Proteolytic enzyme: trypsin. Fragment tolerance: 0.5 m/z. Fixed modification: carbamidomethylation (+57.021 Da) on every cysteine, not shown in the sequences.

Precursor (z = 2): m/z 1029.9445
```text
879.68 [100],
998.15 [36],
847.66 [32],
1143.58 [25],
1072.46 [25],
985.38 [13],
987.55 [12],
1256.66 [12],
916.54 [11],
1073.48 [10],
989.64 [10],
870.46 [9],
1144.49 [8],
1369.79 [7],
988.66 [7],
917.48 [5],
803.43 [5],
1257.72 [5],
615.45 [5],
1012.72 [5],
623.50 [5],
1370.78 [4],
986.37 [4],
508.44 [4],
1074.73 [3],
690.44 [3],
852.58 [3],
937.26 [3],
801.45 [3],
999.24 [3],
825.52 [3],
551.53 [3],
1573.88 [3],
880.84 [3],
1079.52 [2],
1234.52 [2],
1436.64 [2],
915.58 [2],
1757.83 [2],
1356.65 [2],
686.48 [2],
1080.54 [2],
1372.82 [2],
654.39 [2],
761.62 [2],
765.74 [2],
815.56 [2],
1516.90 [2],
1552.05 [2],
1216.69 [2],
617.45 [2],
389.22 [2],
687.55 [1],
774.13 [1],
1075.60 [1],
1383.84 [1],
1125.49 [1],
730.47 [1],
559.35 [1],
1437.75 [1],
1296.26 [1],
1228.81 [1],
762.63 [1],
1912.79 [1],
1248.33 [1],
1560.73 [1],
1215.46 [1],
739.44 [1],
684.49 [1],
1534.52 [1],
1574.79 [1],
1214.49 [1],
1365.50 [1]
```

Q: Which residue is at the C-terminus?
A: That is lysine (K).

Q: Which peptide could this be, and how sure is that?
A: WDPSGM(ox)LLASCSDDM(ox)TLK (confident)

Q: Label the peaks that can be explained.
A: 879.68: y(16)(2+) | 1143.58: y(10) | 1072.46: y(9) | 985.38: y(8) | 987.55: b(9) | 1256.66: y(11) | 916.54: b(8) | 1073.48: y(9) M+1 | 870.46: y(16)-H2O(2+) | 1144.49: y(10) M+1 | 1369.79: y(12) | 988.66: b(9) M+1 | 917.48: b(8) M+1 | 803.43: b(7) | 1257.72: y(11) M+1 | 623.50: y(5) | 1370.78: y(12) M+1 | 986.37: y(8) M+1 | 508.44: y(4) | 690.44: b(6) | 937.26: y(17)(2+) | 825.52: y(7) | 1573.88: y(14) | 1234.52: b(11) | 1436.64: b(13) | 1757.83: y(16) | 1437.75: b(13) M+1 | 1574.79: y(14) M+1

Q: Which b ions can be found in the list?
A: b6, b7, b8, b9, b11 and b13.